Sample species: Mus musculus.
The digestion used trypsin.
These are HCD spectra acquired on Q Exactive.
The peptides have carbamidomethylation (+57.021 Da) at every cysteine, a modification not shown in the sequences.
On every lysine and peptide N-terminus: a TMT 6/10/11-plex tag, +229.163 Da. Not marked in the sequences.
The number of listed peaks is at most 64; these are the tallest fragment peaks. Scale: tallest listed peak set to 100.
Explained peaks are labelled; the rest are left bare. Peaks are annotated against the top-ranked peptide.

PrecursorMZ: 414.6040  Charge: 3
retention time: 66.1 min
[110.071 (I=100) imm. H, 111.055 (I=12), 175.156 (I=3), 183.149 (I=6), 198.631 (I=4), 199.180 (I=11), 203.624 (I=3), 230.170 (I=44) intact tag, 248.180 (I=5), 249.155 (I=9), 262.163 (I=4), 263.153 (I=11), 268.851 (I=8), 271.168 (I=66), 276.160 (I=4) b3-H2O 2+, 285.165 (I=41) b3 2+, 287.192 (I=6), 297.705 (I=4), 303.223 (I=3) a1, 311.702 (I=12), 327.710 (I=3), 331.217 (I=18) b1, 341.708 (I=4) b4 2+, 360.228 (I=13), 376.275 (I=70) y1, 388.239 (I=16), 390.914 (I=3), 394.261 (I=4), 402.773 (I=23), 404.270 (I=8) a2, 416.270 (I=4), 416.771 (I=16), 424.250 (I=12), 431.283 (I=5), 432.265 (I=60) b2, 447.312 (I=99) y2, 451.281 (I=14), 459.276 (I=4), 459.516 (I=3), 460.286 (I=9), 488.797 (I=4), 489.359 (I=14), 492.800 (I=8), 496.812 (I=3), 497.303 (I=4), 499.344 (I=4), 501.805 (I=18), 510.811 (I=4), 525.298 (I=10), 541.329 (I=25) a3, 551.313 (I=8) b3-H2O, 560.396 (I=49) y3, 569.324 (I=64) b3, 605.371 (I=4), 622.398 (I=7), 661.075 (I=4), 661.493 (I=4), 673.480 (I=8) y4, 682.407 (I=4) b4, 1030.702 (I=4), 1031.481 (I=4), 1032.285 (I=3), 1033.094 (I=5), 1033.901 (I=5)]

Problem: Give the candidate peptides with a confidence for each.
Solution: TTHLIAK
Conf.: probable
Also possible: TTHLLAK (unlikely)
These differ only by I and L, which have the same mass.

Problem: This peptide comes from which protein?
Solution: 26S proteasome non-ATPase regulatory subunit 12 (Psmd12, Q9D8W5), residues 442 to 448 (other genes whose proteins hold it: 1).